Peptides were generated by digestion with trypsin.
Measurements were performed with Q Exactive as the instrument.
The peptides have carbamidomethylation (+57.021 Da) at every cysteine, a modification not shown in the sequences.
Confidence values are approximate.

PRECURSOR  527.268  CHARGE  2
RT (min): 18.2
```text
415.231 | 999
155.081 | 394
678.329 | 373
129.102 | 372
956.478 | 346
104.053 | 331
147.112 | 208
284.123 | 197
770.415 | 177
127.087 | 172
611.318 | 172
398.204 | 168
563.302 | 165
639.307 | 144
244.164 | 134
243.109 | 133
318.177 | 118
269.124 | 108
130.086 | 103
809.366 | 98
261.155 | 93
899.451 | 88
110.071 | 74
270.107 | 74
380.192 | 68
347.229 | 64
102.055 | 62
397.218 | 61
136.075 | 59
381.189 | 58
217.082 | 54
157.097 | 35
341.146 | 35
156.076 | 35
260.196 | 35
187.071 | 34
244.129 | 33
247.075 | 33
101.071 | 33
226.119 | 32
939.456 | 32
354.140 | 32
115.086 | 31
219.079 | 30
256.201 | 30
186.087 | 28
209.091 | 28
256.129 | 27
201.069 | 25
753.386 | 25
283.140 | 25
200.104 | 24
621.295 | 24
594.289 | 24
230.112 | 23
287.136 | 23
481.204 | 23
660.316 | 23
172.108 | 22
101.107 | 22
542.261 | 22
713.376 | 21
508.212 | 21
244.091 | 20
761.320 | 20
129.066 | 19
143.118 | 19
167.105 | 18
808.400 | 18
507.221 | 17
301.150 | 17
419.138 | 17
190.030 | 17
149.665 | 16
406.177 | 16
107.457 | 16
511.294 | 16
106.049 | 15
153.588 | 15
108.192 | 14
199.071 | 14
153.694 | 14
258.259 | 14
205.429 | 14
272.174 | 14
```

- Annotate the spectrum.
  - y(1) +K, 147.11
- y(2) +N, 261.16
- y(3) +G, 318.18
- y(4) +P, 415.23
- y(8), 770.42
- y(9) +E, 899.45
- y(10) +G, 956.48
- b(2) +PG, 155.08
- b(3) +E, 284.12
- b(4) +G, 341.15
- b(7) +GQL, 639.31
- y(1)-H2O, 129.10
- y(1)-NH3, 130.09
- y(2)-NH3, 244.13
- y(3)-NH3, 301.15
- y(4)-H2O, 397.22
- y(4)-NH3, 398.20
- y(5)-NH3, 511.29
- y(8)-NH3, 753.39
- y(10)-NH3, 939.46
- b(6)-H2O, 508.21
- b(7)-H2O, 621.30
- a(2), 127.09
- a(3), 256.13
- a(7), 611.32
- internal-GQ, 186.09
- internal-GE, 187.07
- internal-GGQ, 243.11
- internal-GEG, 244.09
- internal-PGN, 269.12
- imm(Q), 101.07
- imm(K), 101.11
- imm(E), 102.06

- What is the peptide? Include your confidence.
  1. PGEGGQLPGNK [0.99]

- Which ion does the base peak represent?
  Identity of m/z 415.231: y(4) - the last 4 residues (PGNK), charge 1+.

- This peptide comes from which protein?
  Glutamate synthase large subunit (gltB, A0AAP3YAL2), residues 949 to 959 (other genes whose proteins hold it: 1).

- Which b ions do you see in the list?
  b2, b3, b4 and b7.

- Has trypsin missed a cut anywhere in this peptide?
  It has none.